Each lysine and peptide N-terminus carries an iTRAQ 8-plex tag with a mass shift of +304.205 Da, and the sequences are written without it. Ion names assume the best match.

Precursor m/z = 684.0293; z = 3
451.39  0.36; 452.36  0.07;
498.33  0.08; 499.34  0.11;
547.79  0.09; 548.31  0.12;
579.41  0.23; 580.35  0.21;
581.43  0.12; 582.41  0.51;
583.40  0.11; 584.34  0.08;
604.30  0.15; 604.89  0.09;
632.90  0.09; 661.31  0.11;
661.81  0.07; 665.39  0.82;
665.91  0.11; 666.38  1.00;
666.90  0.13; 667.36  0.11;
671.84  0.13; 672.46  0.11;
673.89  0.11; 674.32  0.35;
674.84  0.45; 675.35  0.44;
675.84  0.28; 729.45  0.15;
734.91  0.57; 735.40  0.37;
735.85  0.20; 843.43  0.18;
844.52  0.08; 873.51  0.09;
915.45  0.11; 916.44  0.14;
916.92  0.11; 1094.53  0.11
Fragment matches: 451.39 is y1 | 452.36 is y1 M+1 | 547.79 is b7^2+ | 582.41 is y2 | 583.40 is y2 M+1 | 604.30 is b8^2+ | 661.31 is b9^2+ | 665.39 is y8-H2O^2+ | 674.32 is y8^2+ | 729.45 is y3 | 734.91 is b10^2+ | 843.43 is y4 | 844.52 is y4 M+1 | 1094.53 is b7
Sequences that fit: {"VDALM[Oxidation]DEINFMK": "99%"}
Mods: oxidation on M5
Elemental formula: C76[13C]14H148N20[15N]2O27S2
Calculated monoisotopic mass: 2049.0736 Da
Protein match: Keratin, type II cytoskeletal 5 (KRT5, P13647)
Precursor neutral mass: 2049.066 Da

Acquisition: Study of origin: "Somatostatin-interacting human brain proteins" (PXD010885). organism=Homo sapiens. Affinity capture interactome study identifying human brain proteins that bind somatostatin. Biotinylated SST28, SST14 and a truncated control peptide (SST14Δ7–10) were used as baits on streptavidin beads with frontal lobe extracts from three non-dementia brains; eluates were iTRAQ 8-plex labelled and pooled for relative quantitation. Streptavidin bead capture with biotinylated SST baits, acidic elution, TCEP reduction, 4-vinylpyridine alkylation, trypsin digestion, iTRAQ 8-plex labelling, pooled; C18 or high pH fractionation; nanoLC C18 on Orbitrap Fusion, SPS-MS3 (CID MS2, HCD MS3). Experimental condition: material: brain frontal lobe extract; clinical group: non-dementia postmortem; extract: streptavidin affinity capture eluate with biotinylated somatostatin peptide baits; mixed baits: SST28, SST14, SST14Δ7–10 control. Proteins were digested with trypsin. Instrument and fragmentation method: Orbitrap Fusion ETD, CID. Low-resolution MS/MS; allow 0.5 m/z on fragment masses.